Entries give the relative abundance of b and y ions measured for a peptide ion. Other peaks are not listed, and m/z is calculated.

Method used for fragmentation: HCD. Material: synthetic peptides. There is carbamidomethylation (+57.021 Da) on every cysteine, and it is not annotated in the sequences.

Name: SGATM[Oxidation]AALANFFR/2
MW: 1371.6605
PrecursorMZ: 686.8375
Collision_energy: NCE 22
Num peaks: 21
175.119 110 y1
216.098 140 b3
317.146 230 b4
322.187 160 y2
464.181 300 b5
469.256 180 y3
528.768 160 y9++
535.218 260 b6
579.292 609 y10++
583.299 490 y4
606.255 250 b7
614.811 160 y11++
643.322 80 y12++
654.336 999 y5
719.339 370 b8
767.420 729 y6
790.376 180 b9
838.457 769 y7
909.494 809 y8
1056.530 470 y9
1157.577 100 y10

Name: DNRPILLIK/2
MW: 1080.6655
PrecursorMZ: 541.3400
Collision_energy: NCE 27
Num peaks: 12
147.113 360 y1
260.197 220 y2
355.203 50 b6++
373.281 50 y3
386.178 40 b3
411.745 130 b7++
483.827 999 y8++
596.315 50 b5
696.502 50 y6
709.399 210 b6
822.483 649 b7
935.567 519 b8

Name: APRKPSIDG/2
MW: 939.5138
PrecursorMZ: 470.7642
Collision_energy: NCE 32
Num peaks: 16
169.097 90 b2
191.066 450 y2
304.150 80 y3
319.193 180 b6++
325.198 150 b3
375.735 599 b7++
386.719 60 y7++
433.248 999 b8++
435.246 260 y8++
453.293 370 b4
488.235 90 y5
550.346 90 b5
637.378 200 b6
750.462 310 b7
772.431 60 y7
869.484 100 y8